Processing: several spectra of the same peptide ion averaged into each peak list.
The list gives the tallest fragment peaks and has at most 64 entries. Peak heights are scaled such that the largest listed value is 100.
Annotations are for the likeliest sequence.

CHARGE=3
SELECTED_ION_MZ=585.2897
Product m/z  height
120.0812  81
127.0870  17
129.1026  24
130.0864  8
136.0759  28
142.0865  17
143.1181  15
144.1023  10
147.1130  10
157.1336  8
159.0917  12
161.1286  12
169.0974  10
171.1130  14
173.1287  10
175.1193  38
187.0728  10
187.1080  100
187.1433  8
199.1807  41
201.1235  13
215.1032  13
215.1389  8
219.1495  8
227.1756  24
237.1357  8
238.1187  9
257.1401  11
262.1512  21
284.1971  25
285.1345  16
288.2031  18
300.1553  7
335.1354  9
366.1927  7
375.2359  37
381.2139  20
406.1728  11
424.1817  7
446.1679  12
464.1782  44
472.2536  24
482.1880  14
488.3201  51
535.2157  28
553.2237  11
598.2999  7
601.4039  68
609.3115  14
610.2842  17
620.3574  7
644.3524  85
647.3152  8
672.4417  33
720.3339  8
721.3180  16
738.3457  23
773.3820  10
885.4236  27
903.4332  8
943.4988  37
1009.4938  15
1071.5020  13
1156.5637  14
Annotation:
  147.1130 y1
  610.2842 y5
  738.3457 y6
  1009.4938 y9
  1156.5637 y10
  647.3152 y11(2+)
  215.1032 b2
  598.2999 b5
  903.4332 b8
  129.1026 y1-H2O
  130.0864 y1-NH3
  720.3339 y6-H2O
  721.3180 y6-NH3
  885.4236 b8-H2O
  187.1080 a2
  464.1782 int(SNDF)
  120.0812 immonium F
Peptide candidates:
1) DVFVHFSAIQSNDFK | high, 99%
Calculated monoisotopic mass: 1752.8471 Da | Explained intensity: 32% | From protein: Cold shock-like protein CspI (cspI, P0A986) | Protein positions: 29-43 | Species: Escherichia coli

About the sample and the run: Taxon: Escherichia coli. The spectra were recorded with HCD fragmentation.